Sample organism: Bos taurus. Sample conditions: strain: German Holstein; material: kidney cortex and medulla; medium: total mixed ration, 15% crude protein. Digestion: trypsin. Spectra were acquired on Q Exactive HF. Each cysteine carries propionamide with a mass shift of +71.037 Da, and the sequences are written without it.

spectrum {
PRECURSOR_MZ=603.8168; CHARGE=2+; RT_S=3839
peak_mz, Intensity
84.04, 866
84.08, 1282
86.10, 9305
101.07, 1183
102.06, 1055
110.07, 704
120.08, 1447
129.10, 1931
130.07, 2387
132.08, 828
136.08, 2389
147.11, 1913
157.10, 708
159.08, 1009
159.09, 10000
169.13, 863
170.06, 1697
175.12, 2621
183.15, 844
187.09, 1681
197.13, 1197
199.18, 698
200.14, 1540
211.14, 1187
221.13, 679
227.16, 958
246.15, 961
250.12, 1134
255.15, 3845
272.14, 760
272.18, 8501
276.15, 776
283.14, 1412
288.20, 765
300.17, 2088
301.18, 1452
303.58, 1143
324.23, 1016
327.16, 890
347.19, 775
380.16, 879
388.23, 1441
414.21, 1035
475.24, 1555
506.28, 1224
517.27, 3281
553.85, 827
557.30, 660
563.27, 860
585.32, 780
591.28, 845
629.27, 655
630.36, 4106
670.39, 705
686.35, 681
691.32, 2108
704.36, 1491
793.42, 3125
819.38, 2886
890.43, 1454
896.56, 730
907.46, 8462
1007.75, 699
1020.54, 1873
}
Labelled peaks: y1 +R 175.12; y3 +VN 388.23; y4 +E 517.27; y5 +L 630.36; y6 +Y 793.42; y7 +N 907.46; y8 +L 1020.54; b2 +WL 300.17; b3 +N 414.21; y2-NH3 272.14; y7-NH3 890.43; a2 272.18; imm. E-H2O 84.04; imm. L/I 86.10; imm. E 102.06; imm. Y 136.08; imm. W 159.09
Shortlist: {"WLNYLEVNR": 0.99}
Modifications: none | Formula: C56H83N15O15 | Calculated monoisotopic mass: 1205.6193 Da | Error: -0.2 ppm | Intensity explained: 52% | Protein's organism: Bos taurus | Neutral mass: 1205.619 Da | Residues whose order the peaks leave open: V7-N8